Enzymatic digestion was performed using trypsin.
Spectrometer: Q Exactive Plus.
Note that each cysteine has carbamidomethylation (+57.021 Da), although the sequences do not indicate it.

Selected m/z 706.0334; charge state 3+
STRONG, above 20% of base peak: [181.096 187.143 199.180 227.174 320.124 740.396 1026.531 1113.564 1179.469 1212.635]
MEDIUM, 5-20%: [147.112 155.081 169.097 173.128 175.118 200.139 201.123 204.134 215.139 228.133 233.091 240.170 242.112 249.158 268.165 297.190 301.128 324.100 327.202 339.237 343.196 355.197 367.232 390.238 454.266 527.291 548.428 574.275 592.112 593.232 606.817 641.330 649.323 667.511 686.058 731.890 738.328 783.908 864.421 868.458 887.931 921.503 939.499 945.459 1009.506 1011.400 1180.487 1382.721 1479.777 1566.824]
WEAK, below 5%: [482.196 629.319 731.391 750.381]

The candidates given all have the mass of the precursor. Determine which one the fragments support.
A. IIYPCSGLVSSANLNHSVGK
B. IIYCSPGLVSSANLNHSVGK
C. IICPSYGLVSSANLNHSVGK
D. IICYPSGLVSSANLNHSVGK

The answer is B.

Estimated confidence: 99%
Fragment assignments: 147.112 (y1), 204.134 (y2), 527.291 (y5), 641.330 (y6), 868.458 (y8), 939.499 (y9), 1026.531 (y10), 1113.564 (y11), 1212.635 (y12), 606.817 (y12^2), 1382.721 (y14), 1479.777 (y15), 740.396 (y15^2), 1566.824 (y16), 783.908 (y16^2), 945.459 (y18^2), 227.174 (b2), 390.238 (b3), 1009.506 (y10-NH3), 731.391 (y15-H2O^2), 731.890 (y15-NH3^2), 199.180 (a2), 155.081 (internal-PG), 200.139 (internal-NL-CO), 228.133 (internal-NL), 242.112 (internal-SPG), 268.165 (internal-PGL), 324.100 (internal-YC), 355.197 (internal-SPGL), 367.232 (internal-PGLV), 454.266 (internal-PGLVS)